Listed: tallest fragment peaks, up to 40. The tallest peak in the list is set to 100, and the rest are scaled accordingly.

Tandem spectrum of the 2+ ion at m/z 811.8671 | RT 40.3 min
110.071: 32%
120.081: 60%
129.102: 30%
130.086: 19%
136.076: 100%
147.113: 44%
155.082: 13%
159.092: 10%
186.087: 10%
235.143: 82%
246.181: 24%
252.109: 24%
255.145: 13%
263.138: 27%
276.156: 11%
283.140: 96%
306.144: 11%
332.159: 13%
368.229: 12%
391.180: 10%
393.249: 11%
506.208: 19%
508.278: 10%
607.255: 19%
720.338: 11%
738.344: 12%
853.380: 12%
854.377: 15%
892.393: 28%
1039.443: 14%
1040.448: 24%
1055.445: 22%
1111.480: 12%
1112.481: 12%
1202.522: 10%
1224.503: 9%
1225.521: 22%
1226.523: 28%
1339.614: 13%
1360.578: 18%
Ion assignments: 147.113: y1 +K | 276.156: y2 +E | 391.180: y3 +D | 506.208: y4 +N[Deamidated] | 607.255: y5 +T | 720.338: y6 +L | 892.393: y8 +GD | 1055.445: y9 +Y | 1202.522: y10 +F | 1360.578: y12 +SA | 263.138: b2 +YV | 129.102: y1-H2O | 130.086: y1-NH3 | 332.159: b3-H2O | 235.143: a2 | 306.144: internal-SAF | 120.081: Imm-F | 136.076: Imm-Y
Leading candidate: YVSAFYGDLTN[Deamidated]DEK (confident, 99%)
Mods: deamidation on N11
Theoretical neutral mass: 1621.7148 Da
Precursor error: +3.0 ppm
Share of listed intensity explained: 55%
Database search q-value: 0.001
Measured neutral mass: 1621.720 Da
Residues the ladder does not order: Y1-V2, S3-A4, G7-D8

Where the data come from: Digestion: trypsin. Fragmentation was carried out by HCD, with Q Exactive as the instrument.